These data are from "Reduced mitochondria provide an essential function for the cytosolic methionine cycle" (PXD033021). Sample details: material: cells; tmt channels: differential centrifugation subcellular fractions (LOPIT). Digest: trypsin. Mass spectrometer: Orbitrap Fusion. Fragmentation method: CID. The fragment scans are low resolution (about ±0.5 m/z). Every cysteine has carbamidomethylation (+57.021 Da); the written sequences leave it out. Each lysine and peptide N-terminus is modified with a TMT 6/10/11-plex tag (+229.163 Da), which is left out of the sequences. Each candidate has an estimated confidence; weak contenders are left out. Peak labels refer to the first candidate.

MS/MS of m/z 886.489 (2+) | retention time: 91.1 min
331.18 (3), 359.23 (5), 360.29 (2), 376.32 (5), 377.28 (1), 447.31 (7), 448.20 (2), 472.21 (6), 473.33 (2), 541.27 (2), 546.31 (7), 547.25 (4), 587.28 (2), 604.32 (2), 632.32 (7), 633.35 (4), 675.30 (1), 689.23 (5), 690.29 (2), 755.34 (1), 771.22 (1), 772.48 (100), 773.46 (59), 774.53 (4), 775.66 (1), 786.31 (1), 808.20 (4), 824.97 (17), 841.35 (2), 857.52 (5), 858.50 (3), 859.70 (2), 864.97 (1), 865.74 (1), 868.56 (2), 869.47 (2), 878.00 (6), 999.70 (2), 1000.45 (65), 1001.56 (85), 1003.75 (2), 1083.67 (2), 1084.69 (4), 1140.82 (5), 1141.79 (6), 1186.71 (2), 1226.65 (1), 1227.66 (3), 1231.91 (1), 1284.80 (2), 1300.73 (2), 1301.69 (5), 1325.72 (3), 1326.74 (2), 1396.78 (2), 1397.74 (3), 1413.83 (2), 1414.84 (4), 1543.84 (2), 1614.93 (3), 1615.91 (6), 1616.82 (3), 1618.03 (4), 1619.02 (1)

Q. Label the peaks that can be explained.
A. 331.18 [a(1)] | 376.32 [y(1)] | 377.28 [y(1) 13C] | 447.31 [y(2)] | 448.20 [y(2) 13C] | 472.21 [b(2)] | 473.33 [b(2) 13C] | 546.31 [y(3)] | 604.32 [a(3)] | 632.32 [b(3)] | 633.35 [b(3) 13C] | 689.23 [b(4)] | 690.29 [b(4) 13C] | 772.48 [y(5)] | 773.46 [y(5) 13C] | 857.52 [a(6)] | 869.47 [y(6)-18] | 1000.45 [b(7)] | 1083.67 [y(8)] | 1226.65 [b(9)] | 1300.73 [y(10)] | 1325.72 [b(10)] | 1326.74 [b(10) 13C] | 1413.83 [y(11)]

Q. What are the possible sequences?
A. {"ELCGPVDPEVAK": "99%"}

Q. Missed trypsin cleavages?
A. None were missed.